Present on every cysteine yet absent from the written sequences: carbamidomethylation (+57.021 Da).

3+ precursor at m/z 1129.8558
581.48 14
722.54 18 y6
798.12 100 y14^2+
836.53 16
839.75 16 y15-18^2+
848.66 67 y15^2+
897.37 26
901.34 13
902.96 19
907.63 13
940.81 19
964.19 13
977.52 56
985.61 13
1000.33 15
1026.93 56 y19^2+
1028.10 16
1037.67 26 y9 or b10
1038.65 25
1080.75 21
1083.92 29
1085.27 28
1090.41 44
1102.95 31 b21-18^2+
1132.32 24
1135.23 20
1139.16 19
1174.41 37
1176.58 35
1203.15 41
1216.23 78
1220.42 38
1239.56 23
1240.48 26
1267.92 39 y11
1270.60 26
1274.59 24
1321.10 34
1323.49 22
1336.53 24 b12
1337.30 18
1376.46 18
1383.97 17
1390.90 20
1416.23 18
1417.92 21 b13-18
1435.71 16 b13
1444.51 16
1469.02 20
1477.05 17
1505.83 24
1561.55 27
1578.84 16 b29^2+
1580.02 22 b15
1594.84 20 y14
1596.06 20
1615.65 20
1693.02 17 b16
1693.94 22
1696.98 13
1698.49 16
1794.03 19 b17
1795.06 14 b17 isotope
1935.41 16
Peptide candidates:
  ADDSGFQSNN(+0.98)LWVGSLTPETTESDLTELFGR [35%]
  ADDSGFQSN(+0.98)NLWVGSLTPETTESDLTELFGR [25%]
  ADDSGFQ(+0.98)SNNLWVGSLTPETTESDLTELFGR [20%]
Positional isomers that this scan does not fully resolve.

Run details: Sample organism: Arabidopsis thaliana. Digestion of the proteins employed trypsin. Spectrometer: LTQ Orbitrap Velos. Fragments were measured at unit resolution, so match them within 0.5 m/z.